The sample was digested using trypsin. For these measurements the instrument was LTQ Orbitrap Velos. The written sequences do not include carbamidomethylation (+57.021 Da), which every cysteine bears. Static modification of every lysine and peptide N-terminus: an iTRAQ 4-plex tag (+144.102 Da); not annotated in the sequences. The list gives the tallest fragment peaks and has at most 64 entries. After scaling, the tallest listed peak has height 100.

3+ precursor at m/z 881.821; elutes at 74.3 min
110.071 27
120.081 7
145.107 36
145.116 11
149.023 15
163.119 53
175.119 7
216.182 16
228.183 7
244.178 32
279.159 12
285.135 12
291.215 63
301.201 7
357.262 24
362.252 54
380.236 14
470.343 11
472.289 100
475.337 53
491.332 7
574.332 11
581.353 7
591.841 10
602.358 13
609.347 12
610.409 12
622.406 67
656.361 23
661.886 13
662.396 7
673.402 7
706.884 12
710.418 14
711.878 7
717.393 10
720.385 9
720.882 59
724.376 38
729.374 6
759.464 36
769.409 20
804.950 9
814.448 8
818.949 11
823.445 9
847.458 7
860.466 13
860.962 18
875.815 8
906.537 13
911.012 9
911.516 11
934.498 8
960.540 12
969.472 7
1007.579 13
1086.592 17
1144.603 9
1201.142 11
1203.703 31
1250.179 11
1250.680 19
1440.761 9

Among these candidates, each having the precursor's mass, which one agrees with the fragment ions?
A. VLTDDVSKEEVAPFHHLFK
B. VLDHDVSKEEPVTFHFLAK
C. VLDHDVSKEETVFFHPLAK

The answer is B, VLDHDVSKEEPVTFHFLAK.

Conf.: confident
Explained peaks: 110.071 is imm H, 120.081 is imm F, 216.182 is a1, 244.178 is b1, 285.135 is int. FH, 291.215 is y1, 357.262 is b2, 362.252 is y2, 380.236 is y5^2+, 472.289 is b3, 475.337 is y3, 574.332 is int. DVSK, 581.353 is a4, 591.841 is b8^2+, 602.358 is y9^2+, 609.347 is b4, 622.406 is y4, 656.361 is b9^2+, 711.878 is b10-H2O^2+, 720.882 is b10^2+, 724.376 is b5, 729.374 is int. PVTFHF, 759.464 is y5, 769.409 is b11^2+, 818.949 is b12^2+, 823.445 is b6, 860.466 is b13-H2O^2+, 860.962 is b13-NH3^2+, 875.815 is precursor-H2O^3+, 906.537 is y6, 911.012 is y13^2+, 911.516 is y13^2+ M+1, 960.540 is y14^2+, 1007.579 is y7, 1086.592 is y16^2+, 1203.703 is y9, 1440.761 is b10